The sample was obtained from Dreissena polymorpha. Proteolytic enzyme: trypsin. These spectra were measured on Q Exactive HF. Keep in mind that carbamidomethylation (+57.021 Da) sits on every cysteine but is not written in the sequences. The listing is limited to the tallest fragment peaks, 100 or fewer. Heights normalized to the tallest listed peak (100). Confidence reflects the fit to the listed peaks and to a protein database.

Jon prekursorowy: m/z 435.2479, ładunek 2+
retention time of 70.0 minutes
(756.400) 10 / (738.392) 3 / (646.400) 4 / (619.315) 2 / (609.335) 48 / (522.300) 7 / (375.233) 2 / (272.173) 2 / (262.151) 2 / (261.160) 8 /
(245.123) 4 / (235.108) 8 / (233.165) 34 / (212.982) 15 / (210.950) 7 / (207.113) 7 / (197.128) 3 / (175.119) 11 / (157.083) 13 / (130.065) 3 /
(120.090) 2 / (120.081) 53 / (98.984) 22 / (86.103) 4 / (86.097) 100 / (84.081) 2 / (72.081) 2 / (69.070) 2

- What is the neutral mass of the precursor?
  Result 868.481 Da; calc: (m/z − 1.00728) × 2.

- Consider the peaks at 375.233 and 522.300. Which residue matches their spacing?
  It works out to 147.067, which fits phenylalanine (F) (residue mass 147.068).

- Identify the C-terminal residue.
  Arginine [R].

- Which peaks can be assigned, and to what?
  {"y1 +R": 175.12, "y2 +S": 262.15, "y3 +L": 375.23, "y4 +F": 522.30, "y5 +S": 609.34, "y6 +F": 756.40, "b2 +IF": 261.16, "y2-NH3": 245.12, "y6-H2O": 738.39, "a2": 233.17, "int. FS-CO": 207.11, "int. FS": 235.11, "imm L/I": 86.10, "imm F": 120.08}

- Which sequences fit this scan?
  {"IFSFLSR": "high"}

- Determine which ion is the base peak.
  The m/z 86.097 peak is imm L/I, meaning the immonium ion of leucine or isoleucine.

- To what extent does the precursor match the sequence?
  Theory gives m/z 435.2476; the error is then +0.6 ppm.